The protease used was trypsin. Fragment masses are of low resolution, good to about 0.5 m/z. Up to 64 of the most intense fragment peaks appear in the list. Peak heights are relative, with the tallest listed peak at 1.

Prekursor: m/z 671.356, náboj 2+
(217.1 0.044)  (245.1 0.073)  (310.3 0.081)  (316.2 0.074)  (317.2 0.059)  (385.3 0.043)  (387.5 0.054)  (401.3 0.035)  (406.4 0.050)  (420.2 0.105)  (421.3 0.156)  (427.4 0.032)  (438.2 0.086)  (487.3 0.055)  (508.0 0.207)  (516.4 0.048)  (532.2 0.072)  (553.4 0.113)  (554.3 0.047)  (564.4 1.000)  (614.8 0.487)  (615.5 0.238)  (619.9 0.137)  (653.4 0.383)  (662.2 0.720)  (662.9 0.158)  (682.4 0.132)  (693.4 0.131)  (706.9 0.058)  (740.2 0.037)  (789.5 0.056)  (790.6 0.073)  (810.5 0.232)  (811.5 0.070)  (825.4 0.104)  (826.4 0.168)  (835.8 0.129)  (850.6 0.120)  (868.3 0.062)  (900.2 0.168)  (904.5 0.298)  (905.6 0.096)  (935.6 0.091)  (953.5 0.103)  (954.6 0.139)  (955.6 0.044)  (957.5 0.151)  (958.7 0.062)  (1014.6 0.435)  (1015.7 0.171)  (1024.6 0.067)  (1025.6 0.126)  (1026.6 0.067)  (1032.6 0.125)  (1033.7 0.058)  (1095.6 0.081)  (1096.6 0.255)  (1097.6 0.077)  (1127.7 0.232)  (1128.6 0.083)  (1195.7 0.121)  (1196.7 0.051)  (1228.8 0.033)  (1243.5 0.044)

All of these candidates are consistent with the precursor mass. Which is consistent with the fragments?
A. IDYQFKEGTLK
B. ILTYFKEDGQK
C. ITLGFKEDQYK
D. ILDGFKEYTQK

Which one? C, ITLGFKEDQYK. Totals of matched b and y ions: 3 for A, 5 for B, 19 for C and 3 for D.

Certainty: almost certain
Identified fragments: 310.3 y2 or b3-H2O, 385.3 b4, 420.2 y3-H2O, 421.3 y3-NH3, 438.2 y3, 508.0 y8 2+ or b9-H2O 2+, 553.4 y4, 554.3 y4 iso1, 564.4 y9 2+, 614.8 y10 2+, 662.2 prec-H2O 2+, 682.4 y5, 789.5 b7, 810.5 y6, 811.5 y6 iso1, 904.5 b8, 905.6 b8 iso1, 957.5 y7, 958.7 y7 iso1, 1014.6 y8, 1015.7 y8 iso1, 1032.6 b9, 1033.7 b9 iso1, 1127.7 y9, 1128.6 y9 iso1, 1195.7 b10, 1196.7 b10 iso1, 1228.8 y10